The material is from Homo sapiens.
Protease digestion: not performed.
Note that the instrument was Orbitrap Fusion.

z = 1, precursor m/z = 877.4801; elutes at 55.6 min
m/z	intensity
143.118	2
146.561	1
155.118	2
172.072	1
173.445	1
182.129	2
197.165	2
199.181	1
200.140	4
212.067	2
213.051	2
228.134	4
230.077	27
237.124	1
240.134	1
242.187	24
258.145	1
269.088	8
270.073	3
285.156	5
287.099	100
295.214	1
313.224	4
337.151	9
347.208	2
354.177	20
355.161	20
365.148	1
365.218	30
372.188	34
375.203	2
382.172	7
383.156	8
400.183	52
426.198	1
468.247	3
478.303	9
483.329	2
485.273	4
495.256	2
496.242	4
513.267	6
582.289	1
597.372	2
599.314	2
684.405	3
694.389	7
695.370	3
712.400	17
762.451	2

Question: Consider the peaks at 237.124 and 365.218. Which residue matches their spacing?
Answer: With a residue mass of 128.095, lysine (K) matches the gap of 128.094.

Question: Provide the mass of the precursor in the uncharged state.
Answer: It comes to 876.473 Da, via (m/z − 1.00728) × 1.

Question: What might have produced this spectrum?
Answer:
1. DNGIIKAF | 99%

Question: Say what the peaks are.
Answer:
int. NG 172.072
int. KA 200.140
b2 230.077
y2 237.124
int. IK 242.187
int. NGI 285.156
b3 287.099
int. IKA 313.224
y3-H2O 347.208
y3 365.218
a4 372.188
b4-H2O 382.172
b4-NH3 383.156
b4 400.183
y4 478.303
a5 485.273
b5-H2O 495.256
b5-NH3 496.242
b5 513.267
a7 684.405
b7-H2O 694.389
b7-NH3 695.370
b7 712.400
y7 762.451

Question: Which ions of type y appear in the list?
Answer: y2, y3, y4 and y7.

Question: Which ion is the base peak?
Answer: The signal at m/z 287.099 corresponds to b3, namely the first 3 residues (DNG), charge 1+.